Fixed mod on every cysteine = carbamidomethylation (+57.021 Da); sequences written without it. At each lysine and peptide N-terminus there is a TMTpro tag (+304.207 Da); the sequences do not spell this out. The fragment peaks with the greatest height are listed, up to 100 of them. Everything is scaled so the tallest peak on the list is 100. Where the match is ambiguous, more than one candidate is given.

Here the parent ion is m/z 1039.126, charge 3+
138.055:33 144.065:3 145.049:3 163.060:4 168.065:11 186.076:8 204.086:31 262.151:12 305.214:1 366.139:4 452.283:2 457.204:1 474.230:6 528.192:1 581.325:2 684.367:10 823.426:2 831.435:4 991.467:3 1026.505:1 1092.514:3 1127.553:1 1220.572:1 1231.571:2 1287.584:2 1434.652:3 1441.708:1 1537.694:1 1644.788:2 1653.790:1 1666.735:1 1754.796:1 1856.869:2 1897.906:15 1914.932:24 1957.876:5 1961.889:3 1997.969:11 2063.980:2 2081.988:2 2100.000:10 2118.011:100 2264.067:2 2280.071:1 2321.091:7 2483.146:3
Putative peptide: FEN(+1200.43)QTCFPLPDSR
Match probability: 0.90
Modified residues: an N-glycan of composition HexNAc2Hex4Fuc1 on N3
Monoisotopic mass: 3114.3546 Da
Intensity explained: 80%
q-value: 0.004
Protein's organism: Rattus norvegicus
Neutral mass: 3114.356 Da
Residues the ladder does not order: P8-L9, P10-D11, S12-R13
Assignments: 262.151: y2 +SR, 474.230: y4 +PD, 684.367: y6 +PL, 831.435: y7 +F, 991.467: y8 +C, 1092.514: y9 +T, 1220.572: y10 +Q, 452.283: b1 +F, 581.325: b2 +E, 823.426: b4 +NQ, 1231.571: b7 +TCF, 1441.708: b9 +PL, 1653.790: b11 +PD, 457.204: y4-NH3, 138.055: ox HexNAc fragment, 144.065: ox HexNAc fragment, 168.065: ox HexNAc-2H2O, 186.076: ox HexNAc-H2O, 204.086: ox HexNAc, 366.139: ox HexHexNAc, 528.192: ox Hex2HexNAc, 1914.932: Y0, 2118.011: Y1, 2264.067: Y1+Fuc, 2321.091: Y2, 2483.146: Y3, 305.214: whole tag

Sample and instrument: The sample was sourced from Rattus norvegicus. Sample conditions: material: hippocampus; time: aged (70 weeks old at start); tmt mix: ethanol gavage and water gavage rats; fraction: 20. The proteins had been digested by trypsin. The measurements were made on Q Exactive HF.